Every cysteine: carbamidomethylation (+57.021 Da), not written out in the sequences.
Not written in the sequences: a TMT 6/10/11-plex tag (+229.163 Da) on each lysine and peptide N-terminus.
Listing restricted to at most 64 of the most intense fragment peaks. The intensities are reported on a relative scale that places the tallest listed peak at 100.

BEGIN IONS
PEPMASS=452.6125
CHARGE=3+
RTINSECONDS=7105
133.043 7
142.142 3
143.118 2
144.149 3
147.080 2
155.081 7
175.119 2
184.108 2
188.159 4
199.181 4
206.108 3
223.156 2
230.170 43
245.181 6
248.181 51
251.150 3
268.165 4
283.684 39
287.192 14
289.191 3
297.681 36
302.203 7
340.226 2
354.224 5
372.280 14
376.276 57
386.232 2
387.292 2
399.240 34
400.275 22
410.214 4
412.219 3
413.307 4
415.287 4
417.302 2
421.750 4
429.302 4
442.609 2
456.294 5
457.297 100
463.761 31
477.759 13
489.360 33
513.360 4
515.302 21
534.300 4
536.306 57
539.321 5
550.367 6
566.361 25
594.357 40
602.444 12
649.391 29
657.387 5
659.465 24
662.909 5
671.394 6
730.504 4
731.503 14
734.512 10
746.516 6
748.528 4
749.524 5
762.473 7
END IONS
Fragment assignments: y1 (376.276), y2 (536.306), y3 (649.391), y4 (762.473), b1 (287.192), b2 (400.275), b3 (457.297), b4 (594.357), b4²⁺ (297.681), b5²⁺ (354.224), a2 (372.280), a3 (429.302), a4 (566.361), int HL-CO (223.156), int HL (251.150), C(cam) immonium (133.043), intact tag (230.170)
Proposed sequence: GIGHLLCK
Conf.: 0.99
Modified residues: only the fixed ones
Bond coverage: 7 of 7
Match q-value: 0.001
Source protein: D-glutamate cyclase, mitochondrial (DGLUCY, Q7Z3D6)
Position in protein: 310-317
Species: Homo sapiens
Neutral mass: 1354.816 Da

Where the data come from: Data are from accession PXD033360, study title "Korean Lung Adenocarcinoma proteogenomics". The origin of the sample is Homo sapiens. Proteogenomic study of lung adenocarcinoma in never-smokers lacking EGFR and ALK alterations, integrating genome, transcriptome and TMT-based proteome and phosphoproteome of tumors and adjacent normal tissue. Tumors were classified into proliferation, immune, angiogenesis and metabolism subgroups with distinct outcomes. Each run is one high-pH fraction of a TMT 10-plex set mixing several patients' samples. The sample: material: lung tissue; clinical group: never-smoker lung adenocarcinoma without EGFR or ALK alteration; extract: tryptic peptides, high-pH reversed-phase fraction, global proteome; fraction: 2. Proteins were proteolysed with trypsin. Recorded with HCD fragmentation (instrument: Q Exactive).